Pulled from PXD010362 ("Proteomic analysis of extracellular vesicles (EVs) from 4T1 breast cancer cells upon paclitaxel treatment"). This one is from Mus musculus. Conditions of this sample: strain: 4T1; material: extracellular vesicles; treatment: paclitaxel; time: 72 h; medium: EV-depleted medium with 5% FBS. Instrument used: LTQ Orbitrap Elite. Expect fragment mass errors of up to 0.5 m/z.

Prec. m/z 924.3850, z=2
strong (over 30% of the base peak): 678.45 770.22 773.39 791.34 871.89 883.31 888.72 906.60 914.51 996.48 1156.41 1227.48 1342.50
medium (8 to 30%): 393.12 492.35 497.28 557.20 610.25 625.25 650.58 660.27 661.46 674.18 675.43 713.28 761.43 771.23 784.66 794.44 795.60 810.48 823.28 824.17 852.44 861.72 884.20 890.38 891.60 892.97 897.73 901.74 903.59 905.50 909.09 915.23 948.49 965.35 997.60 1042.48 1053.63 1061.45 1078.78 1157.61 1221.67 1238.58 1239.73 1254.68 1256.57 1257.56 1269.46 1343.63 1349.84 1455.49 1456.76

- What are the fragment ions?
  610.25 y5+ | 770.22 y6+ | 883.31 y7+ | 996.48 y8+ | 1156.41 y9+ | 1227.48 y10+ | 1342.50 y11+ | 1455.49 y12+ | 393.12 b3+ | 965.35 b8+ | 1238.58 b10+ | 674.18 b6-H2O+ | 1061.45 b9-NH3+ | 915.23 prec-H2O++ | 771.23 y6+ iso1 | 884.20 y7+ iso1 | 997.60 y8+ iso1 | 1157.61 y9+ iso1 | 1239.73 b10+ iso1 | 1343.63 y11+ iso1

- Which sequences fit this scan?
  DNYLDAC[Carbamidomethyl]ILC[Carbamidomethyl]STC[Carbamidomethyl]DK (prob. 99%)

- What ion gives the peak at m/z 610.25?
  The signal at m/z 610.25 corresponds to y5+, namely the last 5 residues (STCDK), charge 1+.